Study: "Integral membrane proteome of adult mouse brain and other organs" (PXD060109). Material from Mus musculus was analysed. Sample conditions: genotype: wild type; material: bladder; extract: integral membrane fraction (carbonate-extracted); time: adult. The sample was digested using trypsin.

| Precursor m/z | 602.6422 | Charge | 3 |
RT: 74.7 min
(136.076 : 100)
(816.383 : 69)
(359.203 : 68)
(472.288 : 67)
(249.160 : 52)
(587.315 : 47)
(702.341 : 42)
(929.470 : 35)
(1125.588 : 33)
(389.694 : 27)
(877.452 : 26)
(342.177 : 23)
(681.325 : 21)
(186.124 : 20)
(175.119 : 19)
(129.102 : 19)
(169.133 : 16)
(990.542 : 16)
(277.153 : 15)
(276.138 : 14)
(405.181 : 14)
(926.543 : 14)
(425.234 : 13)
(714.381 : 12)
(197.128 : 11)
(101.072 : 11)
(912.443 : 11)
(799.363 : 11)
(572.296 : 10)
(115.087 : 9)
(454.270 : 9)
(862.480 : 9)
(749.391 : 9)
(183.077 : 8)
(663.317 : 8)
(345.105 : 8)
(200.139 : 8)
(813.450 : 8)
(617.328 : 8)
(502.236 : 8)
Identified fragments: {"y1 +R": 175.119, "y3 +PS": 359.203, "y4 +L": 472.288, "y5 +D": 587.315, "y6 +D": 702.341, "y7 +N": 816.383, "y8 +L": 929.470, "y10 +PV": 1125.588, "b2 +YL": 277.153, "b5 +M[Oxidation]KE": 681.325, "b6²⁺ +P": 389.694, "b7 +V": 877.452, "b8 +L": 990.542, "y3-NH3": 342.177, "y7-NH3": 799.363, "y8-NH3": 912.443, "b5-CH4SO": 617.328, "b5-H2O": 663.317, "b6-CH4SO": 714.381, "b7-CH4SO": 813.450, "a2": 249.160, "int(PV-CO)": 169.133, "int(PV)": 197.128, "int(M[Oxidation]K)": 276.138, "int(NDD)": 345.105, "int(M[Oxidation]KE)": 405.181, "int(M[Oxidation]KEP)": 502.236, "immonium Y": 136.076}
Interpretation: YLM[Oxidation]KEPVLNDDLPSR [0.99]
PTMs: oxidation on M3 | Molecular formula: C79H128N20O26S | Calculated monoisotopic mass: 1804.9029 Da | Precursor mass error: +1.0 ppm | Matched intensity: 85% | Bonds covered: 10 of 14 | Protein's organism: Mus musculus | Neutral mass: 1804.905 Da